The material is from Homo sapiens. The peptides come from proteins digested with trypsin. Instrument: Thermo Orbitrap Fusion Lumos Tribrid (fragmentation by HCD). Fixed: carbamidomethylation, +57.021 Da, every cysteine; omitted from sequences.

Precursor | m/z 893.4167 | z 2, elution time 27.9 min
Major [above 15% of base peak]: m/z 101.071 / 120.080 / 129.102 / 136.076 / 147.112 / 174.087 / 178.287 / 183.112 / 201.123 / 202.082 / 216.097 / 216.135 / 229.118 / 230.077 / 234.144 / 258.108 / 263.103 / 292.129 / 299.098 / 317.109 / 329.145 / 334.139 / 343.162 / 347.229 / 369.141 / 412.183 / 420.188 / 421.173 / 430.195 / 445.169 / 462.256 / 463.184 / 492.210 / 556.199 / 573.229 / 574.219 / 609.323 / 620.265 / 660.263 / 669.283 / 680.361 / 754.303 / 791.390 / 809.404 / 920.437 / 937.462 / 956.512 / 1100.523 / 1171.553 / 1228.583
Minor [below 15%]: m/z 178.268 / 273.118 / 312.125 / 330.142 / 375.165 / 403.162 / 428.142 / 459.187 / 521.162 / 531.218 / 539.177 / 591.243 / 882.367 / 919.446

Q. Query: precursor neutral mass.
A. It is 1784.819 Da, since (m/z − 1.00728) × 2 gives that value.

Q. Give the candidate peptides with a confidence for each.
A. IDNSQGAYQEAFDISK
Conf.: almost certain

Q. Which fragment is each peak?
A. 147.11 is y1 | 234.14 is y2 | 347.23 is y3 | 462.26 is y4 | 609.32 is y5 | 680.36 is y6 | 809.40 is y7 | 937.46 is y8 | 1100.52 is y9 | 1171.55 is y10 | 1228.58 is y11 | 229.12 is b2 | 343.16 is b3 | 430.20 is b4 | 129.10 is y1-H2O | 216.14 is y2-H2O | 791.39 is y7-H2O | 919.45 is y8-H2O | 920.44 is y8-NH3 | 412.18 is b4-H2O | 669.28 is b7-NH3 | 201.12 is a2 | 174.09 is NS-CO internal | 202.08 is NS internal | 216.10 is SQ internal | 230.08 is DN internal | 258.11 is QE internal | 263.10 is FD internal | 273.12 is SQG internal | 292.13 is YQ internal | 299.10 is DNS-H2O internal | 317.11 is DNS internal | 329.15 is QEA internal | 330.14 is NSQ internal | 334.14 is AFD internal | 403.16 is YQE-H2O internal | 420.19 is QGAY internal | 421.17 is YQE internal | 445.17 is DNSQ internal | 463.18 is EAFD internal | 492.21 is AYQE internal | 101.07 is imm(Q) | 120.08 is imm(F) | 136.08 is imm(Y)

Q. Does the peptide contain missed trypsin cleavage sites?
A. No missed sites.

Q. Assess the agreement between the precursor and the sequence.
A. Calculated m/z: 893.4181; error: -1.6 ppm.